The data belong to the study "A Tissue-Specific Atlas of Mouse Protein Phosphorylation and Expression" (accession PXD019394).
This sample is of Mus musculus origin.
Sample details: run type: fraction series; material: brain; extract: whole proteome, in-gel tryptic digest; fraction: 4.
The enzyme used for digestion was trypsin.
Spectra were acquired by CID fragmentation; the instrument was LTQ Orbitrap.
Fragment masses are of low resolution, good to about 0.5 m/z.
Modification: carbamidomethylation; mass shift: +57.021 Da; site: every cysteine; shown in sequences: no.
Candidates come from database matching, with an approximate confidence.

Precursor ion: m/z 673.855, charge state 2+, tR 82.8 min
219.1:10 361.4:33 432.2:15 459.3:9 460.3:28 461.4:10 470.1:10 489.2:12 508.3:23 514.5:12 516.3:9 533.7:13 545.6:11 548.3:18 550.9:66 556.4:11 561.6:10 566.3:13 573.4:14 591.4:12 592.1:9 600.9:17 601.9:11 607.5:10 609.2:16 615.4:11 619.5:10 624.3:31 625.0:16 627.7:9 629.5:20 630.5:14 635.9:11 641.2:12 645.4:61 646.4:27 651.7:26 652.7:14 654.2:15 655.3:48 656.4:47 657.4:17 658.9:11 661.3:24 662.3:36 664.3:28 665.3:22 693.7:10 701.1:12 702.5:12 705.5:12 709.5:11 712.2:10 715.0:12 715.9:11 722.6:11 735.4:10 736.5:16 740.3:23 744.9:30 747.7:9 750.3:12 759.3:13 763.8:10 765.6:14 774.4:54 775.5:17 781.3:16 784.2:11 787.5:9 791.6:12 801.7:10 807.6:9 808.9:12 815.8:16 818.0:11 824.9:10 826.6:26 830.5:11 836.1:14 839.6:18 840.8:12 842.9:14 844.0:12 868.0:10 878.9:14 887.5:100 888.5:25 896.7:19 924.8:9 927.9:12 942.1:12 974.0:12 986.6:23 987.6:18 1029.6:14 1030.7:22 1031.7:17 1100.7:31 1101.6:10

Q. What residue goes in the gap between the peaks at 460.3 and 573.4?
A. A gap of 113.1 fits leucine or isoleucine (L/I), residue mass 113.1.

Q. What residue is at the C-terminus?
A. The residue is arginine (R).

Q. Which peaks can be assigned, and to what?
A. y3 +FWR (508.3), y4 +H (645.4), y5 +E (774.4), y6 +I (887.5), y8 +NV (1100.7), y8++ (550.9), y9++ +F (624.3), b4 (460.3), b5 +I (573.4), b6 +E (702.5), b7 +H (839.6), b5-NH3 (556.4), y2 or b3 (361.4), y7 or b8 (986.6), b4 iso1 (461.4), y4 iso1 (646.4), y5 iso1 (775.5), b7 iso1 (840.8), y6 iso1 (888.5), y8 iso1 (1101.6)

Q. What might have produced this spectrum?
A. VFNVIEHFWR (0.99)

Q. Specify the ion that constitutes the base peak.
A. Identity of m/z 887.5: y6 - the last 6 residues (IEHFWR), charge 1+.

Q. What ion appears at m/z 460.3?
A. The ion b4 accounts for m/z 460.3: the first 4 residues (VFNV), charge 1+.